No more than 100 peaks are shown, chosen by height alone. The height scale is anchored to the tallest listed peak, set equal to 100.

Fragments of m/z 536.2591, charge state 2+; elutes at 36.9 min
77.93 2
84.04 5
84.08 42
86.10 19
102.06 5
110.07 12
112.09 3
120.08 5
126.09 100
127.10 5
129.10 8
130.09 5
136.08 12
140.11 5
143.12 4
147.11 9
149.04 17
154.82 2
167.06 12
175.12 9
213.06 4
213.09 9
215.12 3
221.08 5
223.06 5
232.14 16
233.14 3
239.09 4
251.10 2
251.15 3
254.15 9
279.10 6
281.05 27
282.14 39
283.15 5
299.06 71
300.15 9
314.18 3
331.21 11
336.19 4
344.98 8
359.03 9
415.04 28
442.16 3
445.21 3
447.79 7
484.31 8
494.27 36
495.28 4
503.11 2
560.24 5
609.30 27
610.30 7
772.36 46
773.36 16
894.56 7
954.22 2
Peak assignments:
175.12 → y1 +R
232.14 → y2 +G
331.21 → y3 +V
494.27 → y4 +Y
609.30 → y5 +D
772.36 → y6 +Y
300.15 → b2 +EK[+42.0106]
215.12 → y2-NH3
314.18 → y3-NH3
282.14 → b2-H2O
560.24 → b4-H2O
102.06 → a1
442.16 → internal-YDY
84.04 → imm(E-H2O)
112.09 → imm(R-NH3)
126.09 → imm(K(ac)-NH3)
136.08 → imm(Y)
143.12 → imm(K(ac))
127.10 → imm(K(ac)-NH3) iso1
233.14 → y2 iso1
283.15 → b2-H2O iso1
495.28 → y4 iso1
610.30 → y5 iso1
773.36 → y6 iso1
Sequence: EK[+42.0106]YDYVGR
Chance of being right: 0.98
Also possible: nothing close
Calculated mass: 1070.5033 Da
Precursor error: +0.3 ppm
Intensity explained: 51%
Bonds covered: 6 of 7
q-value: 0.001
Order not shown by the fragments: E1-K2

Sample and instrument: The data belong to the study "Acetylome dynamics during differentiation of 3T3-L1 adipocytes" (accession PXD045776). The analysed material came from Mus musculus. Experimental condition: strain: 3T3-L1; material: differentiating adipocyte cells; extract: acetyl-lysine peptide immunoaffinity enrichment. Digestion was done with trypsin. Spectrometer: Q Exactive HF.